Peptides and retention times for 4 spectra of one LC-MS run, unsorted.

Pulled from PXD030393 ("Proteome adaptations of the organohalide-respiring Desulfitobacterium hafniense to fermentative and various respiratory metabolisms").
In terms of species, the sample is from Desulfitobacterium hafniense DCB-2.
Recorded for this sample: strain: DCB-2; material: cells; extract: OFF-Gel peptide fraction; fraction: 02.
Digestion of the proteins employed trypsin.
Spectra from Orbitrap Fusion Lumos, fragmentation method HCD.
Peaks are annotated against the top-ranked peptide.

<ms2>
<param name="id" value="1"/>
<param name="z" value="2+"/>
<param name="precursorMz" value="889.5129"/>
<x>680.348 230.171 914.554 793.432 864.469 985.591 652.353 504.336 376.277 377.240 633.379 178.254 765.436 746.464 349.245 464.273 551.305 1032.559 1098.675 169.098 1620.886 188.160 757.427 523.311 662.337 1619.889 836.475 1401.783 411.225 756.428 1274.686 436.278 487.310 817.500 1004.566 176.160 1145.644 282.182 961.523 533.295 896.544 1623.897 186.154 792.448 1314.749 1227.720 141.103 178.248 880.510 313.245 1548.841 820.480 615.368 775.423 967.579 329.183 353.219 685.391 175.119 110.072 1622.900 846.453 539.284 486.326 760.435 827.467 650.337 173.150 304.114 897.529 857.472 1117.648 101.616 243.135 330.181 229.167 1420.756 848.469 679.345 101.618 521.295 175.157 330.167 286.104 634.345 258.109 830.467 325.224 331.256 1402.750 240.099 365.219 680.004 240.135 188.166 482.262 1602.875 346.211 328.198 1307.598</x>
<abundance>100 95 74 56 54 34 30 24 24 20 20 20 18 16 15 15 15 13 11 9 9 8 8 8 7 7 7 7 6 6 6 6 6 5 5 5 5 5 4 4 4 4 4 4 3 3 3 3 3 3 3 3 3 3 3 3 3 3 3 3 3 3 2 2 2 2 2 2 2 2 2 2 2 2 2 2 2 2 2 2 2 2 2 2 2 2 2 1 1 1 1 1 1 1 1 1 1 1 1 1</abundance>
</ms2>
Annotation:
m/z 376.28: y(1)
m/z 504.34: y(2)
m/z 633.38: y(3)
m/z 746.46: y(4)
m/z 817.50: y(5)
m/z 914.55: y(6)
m/z 985.59: y(7)
m/z 1098.68: y(8)
m/z 1227.72: y(9)
m/z 1314.75: y(10)
m/z 1401.78: y(11)
m/z 377.24: b(1)
m/z 464.27: b(2)
m/z 551.31: b(3)
m/z 680.35: b(4)
m/z 793.43: b(5)
m/z 864.47: b(6)
m/z 961.52: b(7)
m/z 1032.56: b(8)
m/z 1145.64: b(9)
m/z 1274.69: b(10)
m/z 1402.75: b(11)
m/z 486.33: y(2)-H2O
m/z 487.31: y(2)-NH3
m/z 615.37: y(3)-H2O
m/z 897.53: y(6)-NH3
m/z 533.30: b(3)-H2O
m/z 662.34: b(4)-H2O
m/z 775.42: b(5)-H2O
m/z 846.45: b(6)-H2O
m/z 349.25: a(1)
m/z 436.28: a(2)
m/z 523.31: a(3)
m/z 652.35: a(4)
m/z 765.44: a(5)
m/z 836.48: a(6)
m/z 1004.57: a(8)
m/z 1117.65: a(9)
m/z 880.51: parent-H2O^2
m/z 141.10: internal AP-CO
m/z 169.10: internal AP
m/z 240.14: internal APA
m/z 243.14: internal EI
m/z 258.11: internal Q(+0.98)Q
m/z 282.18: internal IAP
m/z 286.10: internal SSE-H2O
m/z 304.11: internal SSE
m/z 330.17: internal SEI
m/z 353.22: internal IAPA
m/z 411.23: internal EIAP
m/z 539.28: internal PALQ(+0.98)Q
m/z 230.17: whole tag
Best candidate: (+229.16)-FSSEIAPALQ(+0.98)QK(+229.16) [high]
RT: 93.0 min

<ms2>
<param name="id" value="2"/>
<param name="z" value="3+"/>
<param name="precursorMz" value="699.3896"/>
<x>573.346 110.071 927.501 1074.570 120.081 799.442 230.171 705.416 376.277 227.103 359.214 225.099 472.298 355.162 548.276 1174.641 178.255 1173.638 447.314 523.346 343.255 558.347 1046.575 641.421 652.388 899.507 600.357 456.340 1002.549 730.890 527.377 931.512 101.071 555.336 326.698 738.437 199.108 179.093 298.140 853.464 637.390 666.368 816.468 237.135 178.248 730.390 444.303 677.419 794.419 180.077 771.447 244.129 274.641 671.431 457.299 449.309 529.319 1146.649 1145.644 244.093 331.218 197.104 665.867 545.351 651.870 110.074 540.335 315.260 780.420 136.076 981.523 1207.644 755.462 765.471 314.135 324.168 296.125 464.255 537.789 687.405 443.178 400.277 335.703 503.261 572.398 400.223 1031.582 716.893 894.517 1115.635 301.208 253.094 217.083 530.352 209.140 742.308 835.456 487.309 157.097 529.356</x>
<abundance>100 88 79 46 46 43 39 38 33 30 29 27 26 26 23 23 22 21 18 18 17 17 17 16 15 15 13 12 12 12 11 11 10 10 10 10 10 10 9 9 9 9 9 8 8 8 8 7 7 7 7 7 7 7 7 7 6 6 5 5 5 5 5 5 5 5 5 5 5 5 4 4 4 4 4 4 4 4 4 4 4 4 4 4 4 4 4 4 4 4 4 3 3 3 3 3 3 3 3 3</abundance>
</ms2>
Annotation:
m/z 376.28: y(1)
m/z 447.31: y(2)
m/z 637.39: y(3)
m/z 738.44: y(4)
m/z 853.46: y(5)
m/z 981.52: y(6)
m/z 301.21: b(1)
m/z 400.28: b(2)
m/z 457.30: b(3)
m/z 558.35: b(4)
m/z 705.42: b(5)
m/z 931.51: b(7)
m/z 1002.55: b(8)
m/z 1115.64: b(9)
m/z 835.46: y(5)-H2O
m/z 540.34: b(4)-H2O
m/z 687.41: b(5)-H2O
m/z 530.35: a(4)
m/z 677.42: a(5)
m/z 101.07: immonium Q
m/z 120.08: immonium F
m/z 230.17: whole tag
Best candidate: (+229.16)-AVGTFPEALQDTW(+3.99)AK(+229.16) [fairly high]
RT: 103.5 min

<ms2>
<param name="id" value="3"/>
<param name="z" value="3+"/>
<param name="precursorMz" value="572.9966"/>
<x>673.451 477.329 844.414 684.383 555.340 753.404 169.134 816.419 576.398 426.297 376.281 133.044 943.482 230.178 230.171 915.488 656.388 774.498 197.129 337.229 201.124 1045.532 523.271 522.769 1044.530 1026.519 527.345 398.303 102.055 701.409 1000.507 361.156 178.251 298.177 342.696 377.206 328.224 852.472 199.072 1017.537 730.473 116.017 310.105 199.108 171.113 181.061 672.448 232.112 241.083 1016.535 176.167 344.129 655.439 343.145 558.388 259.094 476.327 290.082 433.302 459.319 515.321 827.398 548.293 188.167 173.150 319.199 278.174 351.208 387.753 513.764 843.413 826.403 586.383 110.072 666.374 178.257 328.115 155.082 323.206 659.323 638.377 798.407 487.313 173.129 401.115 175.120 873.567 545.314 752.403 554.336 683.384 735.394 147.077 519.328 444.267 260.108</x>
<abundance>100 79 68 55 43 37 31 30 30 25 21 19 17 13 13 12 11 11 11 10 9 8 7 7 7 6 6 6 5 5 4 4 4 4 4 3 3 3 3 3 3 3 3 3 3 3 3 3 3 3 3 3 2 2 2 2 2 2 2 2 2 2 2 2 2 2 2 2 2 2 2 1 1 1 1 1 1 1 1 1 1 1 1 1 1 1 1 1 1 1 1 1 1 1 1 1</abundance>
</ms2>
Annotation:
m/z 376.28: y(1)
m/z 477.33: y(2)
m/z 576.40: y(3)
m/z 673.45: y(4)
m/z 337.23: y(4)^2
m/z 774.50: y(5)
m/z 387.75: y(5)^2
m/z 873.57: y(6)
m/z 426.30: b(2)
m/z 555.34: b(3)
m/z 684.38: b(4)
m/z 844.41: b(5)
m/z 943.48: b(6)
m/z 1044.53: b(7)
m/z 459.32: y(2)-H2O
m/z 558.39: y(3)-H2O
m/z 655.44: y(4)-H2O
m/z 328.22: y(4)-H2O^2
m/z 666.37: b(4)-H2O
m/z 826.40: b(5)-H2O
m/z 1026.52: b(7)-H2O
m/z 398.30: a(2)
m/z 527.35: a(3)
m/z 656.39: a(4)
m/z 816.42: a(5)
m/z 915.49: a(6)
m/z 1016.54: a(7)
m/z 169.13: internal PV-CO
m/z 171.11: internal TP-CO
m/z 173.13: internal VT-CO
m/z 197.13: internal PV
m/z 199.11: internal TP
m/z 201.12: internal VT
m/z 232.11: internal C(+57.02)V-CO
m/z 241.08: internal EE-H2O
m/z 259.09: internal EE
m/z 260.11: internal C(+57.02)V
m/z 290.08: internal EC(+57.02)
m/z 298.18: internal VTP
m/z 343.15: internal C(+57.02)VT-H2O
m/z 361.16: internal C(+57.02)VT
m/z 102.06: immonium E
m/z 133.04: immonium C(cam)
m/z 230.17: whole tag
m/z 1017.54: a(7) iso1
m/z 1045.53: b(7) iso1
Best candidate: (+229.16)-PVEEC(+57.02)VTPVTK(+229.16) [high]
RT: 76.2 min

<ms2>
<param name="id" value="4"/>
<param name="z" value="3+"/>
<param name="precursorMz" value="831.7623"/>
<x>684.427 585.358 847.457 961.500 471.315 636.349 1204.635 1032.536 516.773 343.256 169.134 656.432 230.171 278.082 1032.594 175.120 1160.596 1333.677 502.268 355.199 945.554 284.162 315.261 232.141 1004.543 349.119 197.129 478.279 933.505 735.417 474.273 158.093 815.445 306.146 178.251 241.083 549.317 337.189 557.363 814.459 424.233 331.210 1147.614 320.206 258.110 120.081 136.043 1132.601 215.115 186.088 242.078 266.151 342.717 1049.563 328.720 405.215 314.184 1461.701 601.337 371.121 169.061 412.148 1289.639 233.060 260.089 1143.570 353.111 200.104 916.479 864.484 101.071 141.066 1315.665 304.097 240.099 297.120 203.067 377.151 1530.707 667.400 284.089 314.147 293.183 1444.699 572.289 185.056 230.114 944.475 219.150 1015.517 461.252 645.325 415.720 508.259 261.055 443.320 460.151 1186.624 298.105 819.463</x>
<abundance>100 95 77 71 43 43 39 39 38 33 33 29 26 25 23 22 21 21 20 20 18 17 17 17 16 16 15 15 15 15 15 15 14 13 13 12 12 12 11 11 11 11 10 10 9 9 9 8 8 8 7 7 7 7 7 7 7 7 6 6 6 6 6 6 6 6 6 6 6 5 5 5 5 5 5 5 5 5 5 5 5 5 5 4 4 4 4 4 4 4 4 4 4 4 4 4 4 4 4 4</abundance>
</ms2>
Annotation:
m/z 175.12: y(1)
m/z 232.14: y(2)
m/z 331.21: y(3)
m/z 478.28: y(4)
m/z 549.32: y(5)
m/z 636.35: y(6)
m/z 735.42: y(7)
m/z 945.55: y(9)
m/z 1032.59: y(10)
m/z 1147.61: y(11)
m/z 1204.64: y(12)
m/z 1333.68: y(13)
m/z 343.26: b(1)
m/z 471.32: b(2)
m/z 585.36: b(3)
m/z 684.43: b(4)
m/z 847.46: b(5)
m/z 961.50: b(6)
m/z 1032.54: b(7)
m/z 1160.60: b(8)
m/z 1289.64: b(9)
m/z 1461.70: b(11)
m/z 158.09: y(1)-NH3
m/z 215.12: y(2)-NH3
m/z 314.18: y(3)-NH3
m/z 461.25: y(4)-NH3
m/z 814.46: y(8)-H2O
m/z 815.45: y(8)-NH3
m/z 1186.62: y(12)-H2O
m/z 1315.67: y(13)-H2O
m/z 667.40: b(4)-NH3
m/z 944.48: b(6)-NH3
m/z 1015.52: b(7)-NH3
m/z 1143.57: b(8)-NH3
m/z 1530.71: b(12)-H2O
m/z 315.26: a(1)
m/z 443.32: a(2)
m/z 557.36: a(3)
m/z 656.43: a(4)
m/z 819.46: a(5)
m/z 933.51: a(6)
m/z 1004.54: a(7)
m/z 1132.60: a(8)
m/z 169.13: internal PV-CO
m/z 185.06: internal DS-H2O
m/z 186.09: internal NA
m/z 197.13: internal PV
m/z 200.10: internal AQ
m/z 203.07: internal DS
m/z 230.11: internal QE-CO
m/z 240.10: internal QE-H2O
m/z 242.08: internal GDS-H2O
m/z 258.11: internal QE
m/z 260.09: internal GDS
m/z 266.15: internal PVS-H2O
m/z 278.08: internal M(+31.99)N
m/z 284.16: internal PVS
m/z 306.15: internal SAF
m/z 314.15: internal NAQ
m/z 349.12: internal M(+31.99)NA
m/z 355.20: internal PVSA
m/z 377.15: internal NVM(+31.99)
m/z 405.22: internal VSAF
m/z 502.27: internal PVSAF
m/z 601.34: internal PVSAFV
m/z 101.07: immonium Q
m/z 120.08: immonium F
m/z 230.17: whole tag
Best candidate: (+229.16)-IQNVM(+31.99)NAQEGDSLPVSAFVGR [fairly high]
RT: 100.2 min